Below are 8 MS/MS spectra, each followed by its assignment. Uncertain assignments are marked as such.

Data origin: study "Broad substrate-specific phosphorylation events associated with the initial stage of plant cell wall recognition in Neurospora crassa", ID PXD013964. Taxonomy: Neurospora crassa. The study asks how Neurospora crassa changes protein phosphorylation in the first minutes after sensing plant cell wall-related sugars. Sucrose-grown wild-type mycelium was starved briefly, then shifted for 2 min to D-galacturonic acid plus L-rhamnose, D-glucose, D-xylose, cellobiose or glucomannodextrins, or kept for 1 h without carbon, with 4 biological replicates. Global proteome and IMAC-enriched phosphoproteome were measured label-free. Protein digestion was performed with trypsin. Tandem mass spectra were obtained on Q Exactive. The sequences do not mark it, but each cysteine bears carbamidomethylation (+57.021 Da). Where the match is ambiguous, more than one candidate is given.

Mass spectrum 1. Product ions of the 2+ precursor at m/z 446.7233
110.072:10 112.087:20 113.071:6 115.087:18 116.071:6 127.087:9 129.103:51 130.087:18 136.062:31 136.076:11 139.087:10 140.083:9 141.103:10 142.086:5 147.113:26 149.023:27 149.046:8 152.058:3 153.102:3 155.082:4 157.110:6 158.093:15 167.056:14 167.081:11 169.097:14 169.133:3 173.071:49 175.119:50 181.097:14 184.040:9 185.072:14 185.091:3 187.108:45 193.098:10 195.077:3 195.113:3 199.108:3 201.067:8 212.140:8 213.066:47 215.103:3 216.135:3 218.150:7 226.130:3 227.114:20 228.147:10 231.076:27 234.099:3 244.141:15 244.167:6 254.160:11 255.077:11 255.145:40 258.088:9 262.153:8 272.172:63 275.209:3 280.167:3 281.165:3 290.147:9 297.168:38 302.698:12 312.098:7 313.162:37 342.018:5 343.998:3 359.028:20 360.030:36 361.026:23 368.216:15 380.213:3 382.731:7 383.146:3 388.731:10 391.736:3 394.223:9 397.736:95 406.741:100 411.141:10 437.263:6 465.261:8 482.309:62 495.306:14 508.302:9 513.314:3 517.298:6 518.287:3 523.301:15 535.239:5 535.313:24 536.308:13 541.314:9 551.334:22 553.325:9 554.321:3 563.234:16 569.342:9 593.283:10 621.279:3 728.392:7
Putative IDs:
1) SRS(+79.97)PLPR (95%)
Elemental formula: C34H62N13O13P
Calculated mass: 891.4328 Da
Backbone bonds with an ion: 4 of 6
Protein: RRM domain-containing protein (NCU07421, Q7S1F3)
Protein positions: 235-241
Species: Neurospora crassa
Matched peaks:
175.119,y1
272.172,y2
482.309,y4
244.141,b2
411.141,b3
621.279,b5
157.110,y1-H2O
158.093,y1-NH3
254.160,y2-H2O
255.145,y2-NH3
551.334,y5-H3PO4
226.130,b2-H2O
227.114,b2-NH3
313.162,b3-H3PO4
523.301,b5-H3PO4
262.153,b5-H3PO4++
383.146,a3
593.283,a5
397.736,precursor-H3PO4++
112.087,R-NH3 immonium

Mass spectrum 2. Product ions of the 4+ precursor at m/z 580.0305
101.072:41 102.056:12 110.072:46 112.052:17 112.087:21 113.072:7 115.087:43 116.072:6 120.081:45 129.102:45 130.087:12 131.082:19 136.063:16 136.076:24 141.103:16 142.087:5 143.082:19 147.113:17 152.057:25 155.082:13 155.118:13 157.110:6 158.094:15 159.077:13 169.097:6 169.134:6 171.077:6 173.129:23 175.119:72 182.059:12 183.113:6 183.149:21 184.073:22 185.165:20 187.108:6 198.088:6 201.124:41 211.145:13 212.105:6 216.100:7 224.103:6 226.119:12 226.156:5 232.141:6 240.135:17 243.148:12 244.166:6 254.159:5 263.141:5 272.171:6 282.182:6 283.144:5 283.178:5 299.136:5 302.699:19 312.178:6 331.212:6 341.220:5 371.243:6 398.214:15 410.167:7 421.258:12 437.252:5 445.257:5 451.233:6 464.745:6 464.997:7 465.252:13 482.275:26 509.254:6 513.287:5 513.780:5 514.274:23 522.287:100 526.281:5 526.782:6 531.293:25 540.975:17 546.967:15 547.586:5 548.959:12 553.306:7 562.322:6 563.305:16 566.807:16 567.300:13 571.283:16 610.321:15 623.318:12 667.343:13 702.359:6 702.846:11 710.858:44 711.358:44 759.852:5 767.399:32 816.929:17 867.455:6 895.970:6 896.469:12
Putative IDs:
1) AAQSAGTVLSNSPIRHDS(+79.97)VNGR (95%)
Elemental formula: C91H154N33O36P
Calculated mass: 2316.0972 Da
Backbone bonds with an ion: 5 of 21
Protein: Uncharacterized protein (NCU01729, V5IN99)
Protein positions: 335-356
Species: Neurospora crassa
Matched peaks:
175.119,y1
232.141,y2
445.257,y4
759.852,y13++
143.082,b2
157.110,y1-H2O
158.094,y1-NH3
514.274,y5-H3PO4
566.807,y10-H3PO4++
610.321,y11-H3PO4++
667.343,y12-H3PO4++
710.858,y13-H3PO4++
767.399,y14-H3PO4++
816.929,y15-H3PO4++
867.455,y16-H3PO4++
895.970,y17-H3PO4++
115.087,a2
243.148,a3
198.088,int(SAG-H2O)
216.100,int(SAG)
299.136,int(NSP)
101.072,Q immonium
110.072,H immonium
112.087,R-NH3 immonium
711.358,y13-H3PO4++ iso1
896.469,y17-H3PO4++ iso1

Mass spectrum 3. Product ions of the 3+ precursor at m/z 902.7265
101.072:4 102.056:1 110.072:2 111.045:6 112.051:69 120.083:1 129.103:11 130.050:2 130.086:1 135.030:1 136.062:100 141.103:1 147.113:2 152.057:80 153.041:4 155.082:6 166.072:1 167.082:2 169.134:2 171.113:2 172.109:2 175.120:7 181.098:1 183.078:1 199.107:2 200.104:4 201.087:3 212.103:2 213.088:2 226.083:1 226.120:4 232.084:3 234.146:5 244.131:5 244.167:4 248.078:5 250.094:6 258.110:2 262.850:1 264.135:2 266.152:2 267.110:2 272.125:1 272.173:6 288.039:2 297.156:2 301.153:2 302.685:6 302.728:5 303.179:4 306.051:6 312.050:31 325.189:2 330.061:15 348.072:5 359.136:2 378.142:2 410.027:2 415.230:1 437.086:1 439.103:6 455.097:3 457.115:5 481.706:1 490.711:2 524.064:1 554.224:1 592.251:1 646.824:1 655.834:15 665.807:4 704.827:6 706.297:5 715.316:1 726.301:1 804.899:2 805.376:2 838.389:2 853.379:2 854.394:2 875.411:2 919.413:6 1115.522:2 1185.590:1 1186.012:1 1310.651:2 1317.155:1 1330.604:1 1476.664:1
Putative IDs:
1) EHEASGSAQTQAQVS(+79.97)PVNVNCEQR (80%)
Matched peaks:
175.120,y1
303.179,y2
592.251,y4
706.297,y5
919.413,y7
1115.522,y9
267.110,b2
554.224,b5
378.142,b3-H2O
490.711,b10-H2O++
102.056,a1
101.072,Q immonium
110.072,H immonium

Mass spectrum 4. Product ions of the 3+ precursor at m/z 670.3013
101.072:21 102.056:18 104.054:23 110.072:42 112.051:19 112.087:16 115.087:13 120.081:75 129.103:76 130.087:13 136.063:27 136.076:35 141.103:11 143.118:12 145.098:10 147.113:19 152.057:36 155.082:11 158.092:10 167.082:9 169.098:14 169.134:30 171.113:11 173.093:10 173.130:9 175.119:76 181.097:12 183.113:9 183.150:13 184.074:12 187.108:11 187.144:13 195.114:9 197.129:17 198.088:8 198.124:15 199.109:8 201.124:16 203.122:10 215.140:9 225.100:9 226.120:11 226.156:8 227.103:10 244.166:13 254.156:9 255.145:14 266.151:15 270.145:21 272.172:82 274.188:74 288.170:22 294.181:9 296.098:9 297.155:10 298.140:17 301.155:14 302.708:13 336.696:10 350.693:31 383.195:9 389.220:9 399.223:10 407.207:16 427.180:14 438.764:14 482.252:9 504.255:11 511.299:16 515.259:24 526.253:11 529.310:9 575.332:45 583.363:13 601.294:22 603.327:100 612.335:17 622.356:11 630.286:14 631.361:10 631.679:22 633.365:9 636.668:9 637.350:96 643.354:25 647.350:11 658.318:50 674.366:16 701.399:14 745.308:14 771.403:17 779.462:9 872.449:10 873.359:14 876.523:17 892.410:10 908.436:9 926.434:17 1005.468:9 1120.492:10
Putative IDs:
1) DS(+79.97)IEVGPVEMTLGPDDVR (98%)
Elemental formula: C81H134N21O34PS
Calculated mass: 2007.8860 Da
Backbone bonds with an ion: 7 of 17
Protein: BZIP transcription factor (NCU00805, Q7SCT7)
Protein positions: 60-77
Species: Neurospora crassa
Matched peaks:
175.119,y1
274.188,y2
389.220,y3
195.114,y3++
601.294,y5
301.155,y5++
658.318,y6
771.403,y7
872.449,y8
158.092,y1-NH3
298.140,b3-H3PO4
427.180,b4-H3PO4
526.253,b5-H3PO4
908.436,b9-H3PO4
102.056,E immonium
104.054,M immonium
112.087,R-NH3 immonium

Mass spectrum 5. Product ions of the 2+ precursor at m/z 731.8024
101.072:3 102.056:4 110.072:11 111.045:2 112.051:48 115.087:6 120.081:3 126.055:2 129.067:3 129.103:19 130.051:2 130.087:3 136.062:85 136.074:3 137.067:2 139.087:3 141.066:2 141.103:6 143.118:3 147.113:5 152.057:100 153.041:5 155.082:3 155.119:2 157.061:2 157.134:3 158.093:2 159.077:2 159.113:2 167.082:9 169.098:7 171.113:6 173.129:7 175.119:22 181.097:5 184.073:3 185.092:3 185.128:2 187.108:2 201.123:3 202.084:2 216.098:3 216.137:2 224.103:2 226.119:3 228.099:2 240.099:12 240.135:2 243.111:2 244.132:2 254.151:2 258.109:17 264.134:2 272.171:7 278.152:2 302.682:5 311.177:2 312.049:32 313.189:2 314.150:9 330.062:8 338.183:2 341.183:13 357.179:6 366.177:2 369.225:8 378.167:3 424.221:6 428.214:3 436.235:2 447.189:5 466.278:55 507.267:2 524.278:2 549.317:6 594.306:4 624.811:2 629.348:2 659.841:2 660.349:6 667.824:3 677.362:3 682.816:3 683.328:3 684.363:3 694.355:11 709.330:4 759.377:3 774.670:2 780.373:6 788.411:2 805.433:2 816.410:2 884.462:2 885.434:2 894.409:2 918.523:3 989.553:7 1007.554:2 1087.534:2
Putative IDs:
1) VASGS(+79.97)SNADSAFGGR (40%)
2) VASGSS(+79.97)NADSAFGGR (25%)
3) VAS(+79.97)GSSNADSAFGGR (25%)
The site of the modification is ambiguous.
Protein: Centrosomin N-terminal motif 1 domain-containing protein (NCU08700, V5INI5)
Protein positions: 698-712
Species: Neurospora crassa
Matched peaks (first sequence):
175.119,y1
436.235,y4
507.267,y5
594.306,y6
709.330,y7
780.373,y8
894.409,y9
171.113,b2
158.093,y1-NH3
240.135,b3-H2O
143.118,a2
682.816,precursor-H3PO4++
120.081,F immonium

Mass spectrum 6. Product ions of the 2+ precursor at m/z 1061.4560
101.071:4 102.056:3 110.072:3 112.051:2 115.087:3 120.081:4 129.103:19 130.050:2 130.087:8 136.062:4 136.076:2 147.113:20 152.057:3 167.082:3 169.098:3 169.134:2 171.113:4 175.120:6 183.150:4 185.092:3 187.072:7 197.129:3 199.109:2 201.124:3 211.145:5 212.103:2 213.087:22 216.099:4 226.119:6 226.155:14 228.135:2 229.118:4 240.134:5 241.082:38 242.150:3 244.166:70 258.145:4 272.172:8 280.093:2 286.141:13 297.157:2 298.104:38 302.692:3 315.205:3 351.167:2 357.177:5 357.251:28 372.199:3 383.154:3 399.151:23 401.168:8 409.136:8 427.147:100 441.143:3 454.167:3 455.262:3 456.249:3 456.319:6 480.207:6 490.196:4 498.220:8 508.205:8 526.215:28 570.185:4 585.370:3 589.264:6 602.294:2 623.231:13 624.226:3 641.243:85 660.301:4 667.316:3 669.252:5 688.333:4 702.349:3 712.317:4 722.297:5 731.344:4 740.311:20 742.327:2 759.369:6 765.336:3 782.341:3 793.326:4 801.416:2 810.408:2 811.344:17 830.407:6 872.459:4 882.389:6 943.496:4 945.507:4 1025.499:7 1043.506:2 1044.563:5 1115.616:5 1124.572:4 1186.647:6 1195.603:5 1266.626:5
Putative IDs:
1) (+42.01)-S(+79.97)EGEVDVAAVS(+79.97)QYEVLPK (99%)
Elemental formula: C86H138N20O38P2
Calculated mass: 2120.8956 Da
Backbone bonds with an ion: 4 of 17
Protein: Small ribosomal subunit protein uS7 (rps-5, Q7RVI1)
Protein positions: 2-19
Species: Neurospora crassa
Matched peaks:
147.113,y1
244.166,y2
357.251,y3
456.319,y4
129.103,y1-H2O
130.087,y1-NH3
226.155,y2-H2O
945.507,y8-H3PO4
1115.616,y10-H3PO4
1186.647,y11-H3PO4
1266.626,y11-H2O
241.082,b2-H3PO4
298.104,b3-H3PO4
427.147,b4-H3PO4
526.215,b5-H3PO4
641.243,b6-H3PO4
740.311,b7-H3PO4
811.344,b8-H3PO4
882.389,b9-H3PO4
171.113,int(VA)
183.150,int(LP-CO)
187.072,int(EG)
201.124,int(EV-CO)
211.145,int(LP)
229.118,int(EV)
242.150,int(VAA)
286.141,int(GEV)
357.177,int(DVAA)
401.168,int(GEVD)
101.071,Q immonium
102.056,E immonium
136.076,Y immonium

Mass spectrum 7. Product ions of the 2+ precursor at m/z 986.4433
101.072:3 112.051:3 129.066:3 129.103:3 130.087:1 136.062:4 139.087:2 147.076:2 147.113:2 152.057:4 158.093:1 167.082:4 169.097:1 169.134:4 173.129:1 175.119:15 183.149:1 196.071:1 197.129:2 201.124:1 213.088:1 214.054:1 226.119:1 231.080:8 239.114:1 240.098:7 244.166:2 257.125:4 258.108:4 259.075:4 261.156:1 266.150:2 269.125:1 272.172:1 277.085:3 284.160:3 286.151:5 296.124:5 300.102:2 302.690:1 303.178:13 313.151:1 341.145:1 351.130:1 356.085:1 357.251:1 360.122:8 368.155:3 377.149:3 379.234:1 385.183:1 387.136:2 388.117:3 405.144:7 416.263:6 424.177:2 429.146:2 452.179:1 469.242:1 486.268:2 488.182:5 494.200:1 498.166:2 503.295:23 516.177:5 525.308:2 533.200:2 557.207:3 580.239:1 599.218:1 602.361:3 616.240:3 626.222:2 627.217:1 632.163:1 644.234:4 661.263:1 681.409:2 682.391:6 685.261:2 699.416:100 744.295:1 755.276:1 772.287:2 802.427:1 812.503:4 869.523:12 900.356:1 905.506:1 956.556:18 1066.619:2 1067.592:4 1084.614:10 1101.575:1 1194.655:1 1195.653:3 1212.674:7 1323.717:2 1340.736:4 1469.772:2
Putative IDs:
1) SS(+79.97)TM(+15.99)EQQQSGIPVSIQR (40%)
2) SST(+79.97)M(+15.99)EQQQSGIPVSIQR (40%)
3) S(+79.97)STM(+15.99)EQQQSGIPVSIQR (15%)
The site of the modification is ambiguous.
Protein: Protein kinase Yak1 (prk-2, Q7SBT7)
Protein positions: 837-853
Species: Neurospora crassa
Matched peaks (first sequence):
175.119,y1
303.178,y2
416.263,y3
503.295,y4
602.361,y5
699.416,y6
812.503,y7
869.523,y8
956.556,y9
1084.614,y10
1212.674,y11
1340.736,y12
1469.772,y13
356.085,b3
632.163,b5
158.093,y1-NH3
286.151,y2-NH3
486.268,y4-NH3
681.409,y6-H2O
682.391,y6-NH3
1067.592,y10-NH3
1194.655,y11-H2O
1195.653,y11-NH3
1323.717,y12-NH3
258.108,b3-H3PO4
405.144,b4-H3PO4
169.134,int(PV-CO)
173.129,int(SI-CO)
197.129,int(PV)
201.124,int(SI)
257.125,int(QQ)
259.075,int(M(+15.99)E-H2O)
266.150,int(PVS-H2O)
277.085,int(M(+15.99)E)
284.160,int(PVS)
385.183,int(QQQ)
525.308,int(PVSIQ)
533.200,int(M(+15.99)EQQ)
101.072,Q immonium

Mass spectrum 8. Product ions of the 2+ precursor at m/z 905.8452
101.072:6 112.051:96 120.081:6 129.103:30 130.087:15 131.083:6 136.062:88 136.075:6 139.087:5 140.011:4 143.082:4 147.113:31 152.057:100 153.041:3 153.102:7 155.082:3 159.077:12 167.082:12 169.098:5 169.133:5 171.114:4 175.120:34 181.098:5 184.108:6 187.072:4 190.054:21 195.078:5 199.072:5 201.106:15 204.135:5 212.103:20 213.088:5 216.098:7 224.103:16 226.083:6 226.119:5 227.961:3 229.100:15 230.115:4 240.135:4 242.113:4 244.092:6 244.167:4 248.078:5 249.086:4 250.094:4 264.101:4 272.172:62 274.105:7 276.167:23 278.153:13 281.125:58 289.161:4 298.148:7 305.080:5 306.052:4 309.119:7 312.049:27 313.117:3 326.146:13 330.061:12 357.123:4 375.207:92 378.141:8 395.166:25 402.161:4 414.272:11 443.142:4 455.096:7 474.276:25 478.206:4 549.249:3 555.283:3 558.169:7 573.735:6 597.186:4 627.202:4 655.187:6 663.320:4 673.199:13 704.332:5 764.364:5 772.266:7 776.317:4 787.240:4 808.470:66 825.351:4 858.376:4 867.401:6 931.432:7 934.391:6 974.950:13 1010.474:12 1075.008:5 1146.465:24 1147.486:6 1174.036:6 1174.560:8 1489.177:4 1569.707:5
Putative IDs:
1) ATS(+79.97)PNNPDDDDDVPMK (65%)
2) AT(+79.97)SPNNPDDDDDVPMK (30%)
The site of the modification is ambiguous.
Protein: Chromatin-remodeling ATPase INO80 (crf2-1, Q872I5)
Protein positions: 488-503
Species: Neurospora crassa
Matched peaks (first sequence):
147.113,y1
278.153,y2
375.207,y3
474.276,y4
704.332,y6
934.391,y8
1146.465,y10
573.735,y10++
129.103,y1-H2O
130.087,y1-NH3
155.082,b2-H2O
242.113,b3-H3PO4